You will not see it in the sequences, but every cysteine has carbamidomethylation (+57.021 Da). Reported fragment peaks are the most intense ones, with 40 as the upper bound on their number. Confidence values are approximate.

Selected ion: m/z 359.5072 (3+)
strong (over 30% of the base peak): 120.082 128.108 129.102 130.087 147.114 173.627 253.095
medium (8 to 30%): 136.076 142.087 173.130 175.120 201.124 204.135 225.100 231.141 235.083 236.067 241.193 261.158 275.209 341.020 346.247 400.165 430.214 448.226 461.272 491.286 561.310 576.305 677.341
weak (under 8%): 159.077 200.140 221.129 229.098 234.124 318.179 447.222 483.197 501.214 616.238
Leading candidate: DHFTDDAKK
Estimated probability: 0.99
Modified residues: none; Calculated mass: 1075.4934 Da; Precursor mass error: +5.9 ppm; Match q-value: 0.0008; Measured neutral mass: 1075.500 Da
Interpreted peaks:
120.082  imm. F
129.102  y1-H2O
130.087  y1-NH3
147.114  y1
173.627  y3^2+
200.140  AK internal
225.100  a2
231.141  y4^2+
235.083  b2-H2O
253.095  b2
275.209  y2
346.247  y3
400.165  b3
461.272  y4
483.197  b4-H2O
501.214  b4
576.305  y5
616.238  b5

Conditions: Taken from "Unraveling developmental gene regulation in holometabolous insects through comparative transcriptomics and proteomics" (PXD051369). The specimen is from Bombyx mori. Conditions of this sample: material: whole animal; time: egg, freshly laid (white); stage: egg. enzyme=trypsin. Note that the data were acquired on Orbitrap Exploris 480 with HCD fragmentation.